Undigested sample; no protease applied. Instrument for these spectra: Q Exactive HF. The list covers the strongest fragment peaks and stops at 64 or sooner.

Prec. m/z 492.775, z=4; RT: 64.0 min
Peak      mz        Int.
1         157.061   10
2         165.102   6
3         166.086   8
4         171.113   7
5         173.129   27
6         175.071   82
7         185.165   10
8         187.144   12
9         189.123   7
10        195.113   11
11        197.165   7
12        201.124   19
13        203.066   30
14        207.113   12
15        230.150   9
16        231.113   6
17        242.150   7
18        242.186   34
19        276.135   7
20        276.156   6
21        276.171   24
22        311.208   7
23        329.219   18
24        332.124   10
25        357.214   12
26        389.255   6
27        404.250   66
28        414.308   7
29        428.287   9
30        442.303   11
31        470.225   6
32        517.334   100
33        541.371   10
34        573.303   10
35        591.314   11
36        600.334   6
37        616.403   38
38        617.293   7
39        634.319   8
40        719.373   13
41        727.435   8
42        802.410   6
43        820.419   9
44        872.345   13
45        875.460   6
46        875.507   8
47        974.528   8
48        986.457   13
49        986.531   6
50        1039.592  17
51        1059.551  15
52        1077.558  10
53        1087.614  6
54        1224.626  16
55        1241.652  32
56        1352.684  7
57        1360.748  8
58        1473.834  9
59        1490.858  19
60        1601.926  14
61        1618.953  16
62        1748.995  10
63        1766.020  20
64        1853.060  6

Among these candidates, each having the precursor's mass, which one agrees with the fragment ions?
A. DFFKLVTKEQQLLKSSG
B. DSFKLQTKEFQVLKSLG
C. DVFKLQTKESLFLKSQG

It's B: DSFKLQTKEFQVLKSLG. Match counts for b and y ions: 1 for A, 16 for B and 1 for C.

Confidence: 0.99
Peak assignments: {"189.123": "y2", "276.156": "y3", "404.250": "y4", "517.334": "y5", "616.403": "y6", "1490.858": "y13", "1618.953": "y14", "1766.020": "y15", "1853.060": "y16", "203.066": "b2", "591.314": "b5", "719.373": "b6", "820.419": "b7", "1077.558": "b9", "1224.626": "b10", "1352.684": "b11", "171.113": "y2-H2O", "727.435": "y7-NH3", "1360.748": "y12-NH3", "1473.834": "y13-NH3", "1601.926": "y14-NH3", "1748.995": "y15-NH3", "332.124": "b3-H2O", "573.303": "b5-H2O", "802.410": "b7-H2O", "1059.551": "b9-H2O", "175.071": "a2", "173.129": "int(SL-CO)", "201.124": "int(SL)", "230.150": "int(TK)", "242.150": "int(LQ)", "242.186": "int(KL)", "276.135": "int(FQ)", "276.171": "int(FK)", "311.208": "int(LKS-H2O)", "329.219": "int(LKS)", "389.255": "int(FKL)", "428.287": "int(VLKS)", "442.303": "int(LKSL)"}